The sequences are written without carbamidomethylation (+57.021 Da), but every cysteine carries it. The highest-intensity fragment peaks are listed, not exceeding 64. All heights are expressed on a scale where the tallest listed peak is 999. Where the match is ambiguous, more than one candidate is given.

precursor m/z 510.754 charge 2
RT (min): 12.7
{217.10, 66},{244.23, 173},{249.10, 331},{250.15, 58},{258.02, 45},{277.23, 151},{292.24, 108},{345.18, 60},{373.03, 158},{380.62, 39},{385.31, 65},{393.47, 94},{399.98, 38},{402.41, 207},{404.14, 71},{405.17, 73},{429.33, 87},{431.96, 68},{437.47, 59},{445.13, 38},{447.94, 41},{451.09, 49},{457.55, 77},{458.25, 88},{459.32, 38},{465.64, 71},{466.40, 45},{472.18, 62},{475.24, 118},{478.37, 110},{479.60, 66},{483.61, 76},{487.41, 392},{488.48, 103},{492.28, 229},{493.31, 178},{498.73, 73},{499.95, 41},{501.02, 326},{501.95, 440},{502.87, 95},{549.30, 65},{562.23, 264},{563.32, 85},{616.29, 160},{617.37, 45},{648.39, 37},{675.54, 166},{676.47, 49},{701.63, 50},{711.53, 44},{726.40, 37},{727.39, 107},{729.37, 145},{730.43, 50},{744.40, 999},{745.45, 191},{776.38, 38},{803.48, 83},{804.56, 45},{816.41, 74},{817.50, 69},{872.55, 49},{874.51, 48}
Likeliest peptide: YIQENPEK
Confidence: high
Modified residues: none | Intensity explained: 46% | Bonds covered: 7 of 7 | Species: Bacillus subtilis | Order not fixed by the main ion series: none
Labelled peaks: 487.41 is y4 | 244.23 is y4++ | 616.29 is y5 | 744.40 is y6 | 373.03 is y6++ | 429.33 is y7++ | 277.23 is b2 | 405.17 is b3 | 648.39 is b5 | 745.45 is b6 | 874.51 is b7 | 726.40 is y6-H2O | 249.10 is a2 | 727.39 is b6-H2O or y6-NH3 | 501.95 is p-H2O++ | 488.48 is y4 13C | 617.37 is y5 13C

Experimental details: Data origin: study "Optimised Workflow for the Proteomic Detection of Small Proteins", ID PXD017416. Organism of origin: Bacillus subtilis subsp. subtilis str. 168. Sample conditions: strain: 168 trp+; material: cells (intracellular proteins); extract: Lys-C digest; method: LTQ Orbitrap Elite, CID. Peptides were fragmented with CID. Fragment masses are of low resolution, good to about 0.5 m/z.